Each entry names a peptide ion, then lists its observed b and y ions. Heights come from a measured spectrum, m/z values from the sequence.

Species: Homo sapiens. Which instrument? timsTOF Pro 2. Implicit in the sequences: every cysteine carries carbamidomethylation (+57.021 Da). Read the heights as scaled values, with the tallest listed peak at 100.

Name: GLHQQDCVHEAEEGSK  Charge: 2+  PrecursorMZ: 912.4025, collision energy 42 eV
679.316 / 100 [b6], 749.331 / 57 [y7], 620.289 / 46 [y6], 436.230 / 42 [b4], 839.346 / 37 [b7]

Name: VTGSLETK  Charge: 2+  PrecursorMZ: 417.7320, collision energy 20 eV
735.388 / 100 [y7], 634.341 / 89 [y6], 248.160 / 19 [y2], 587.304 / 12 [b6], 377.203 / 9 [y3], 490.287 / 8 [y4]
577.319 / 8 [y5], 688.351 / 6 [b7]

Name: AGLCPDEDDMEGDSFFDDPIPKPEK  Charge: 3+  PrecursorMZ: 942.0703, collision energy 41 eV
242.150 / 100 [b3], 1212.015 / 98 [y21^2], 1105.975 / 73 [y19^2], 598.356 / 69 [y5], 593.311 / 64 [y10^2], 402.181 / 59 [b4]
1292.031 / 59 [y22^2], 858.330 / 52 [b8], 1038.547 / 40 [y9], 808.493 / 34 [y7], 1233.440 / 32 [b11]

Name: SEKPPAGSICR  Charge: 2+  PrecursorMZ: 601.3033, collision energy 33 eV
760.377 / 100 [y7], 867.457 / 87 [b9], 857.430 / 83 [y8], 442.230 / 66 [b4], 345.177 / 62 [b3], 663.324 / 62 [y6]
592.287 / 60 [y5], 985.525 / 24 [y9]

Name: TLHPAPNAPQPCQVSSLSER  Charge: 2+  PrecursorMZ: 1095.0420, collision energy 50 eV
731.383 / 100 [b7], 899.473 / 74 [b9], 1669.796 / 66 [y15], 905.469 / 65 [y8], 520.288 / 60 [b5], 678.342 / 55 [y6]
352.198 / 51 [b3], 1162.552 / 44 [y10], 802.421 / 44 [b8]

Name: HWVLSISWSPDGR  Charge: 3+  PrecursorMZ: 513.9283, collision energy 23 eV
531.252 / 100 [y5], 623.330 / 73 [b5], 823.446 / 45 [b7], 736.414 / 37 [b6], 804.363 / 37 [y7], 359.169 / 37 [y6^2]
444.220 / 36 [y4], 412.227 / 34 [b7^2], 423.214 / 31 [b3], 347.167 / 30 [y3], 717.331 / 22 [y6], 536.298 / 21 [b4]
1096.557 / 16 [b9]

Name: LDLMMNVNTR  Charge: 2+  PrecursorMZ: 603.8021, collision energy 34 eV
603.321 / 100 [y5], 865.402 / 92 [y7], 734.361 / 87 [y6], 1093.513 / 73 [y9], 489.278 / 65 [y4], 978.486 / 64 [y8]
718.326 / 61 [b6], 342.202 / 58 [b3], 390.210 / 57 [y3], 473.243 / 48 [b4], 604.283 / 41 [b5]

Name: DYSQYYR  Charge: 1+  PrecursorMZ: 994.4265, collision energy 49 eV
879.400 / 100 [y6], 366.130 / 96 [b3], 820.315 / 53 [b6], 338.182 / 43 [y2], 494.188 / 35 [b4], 501.246 / 29 [y3]
657.251 / 25 [b5]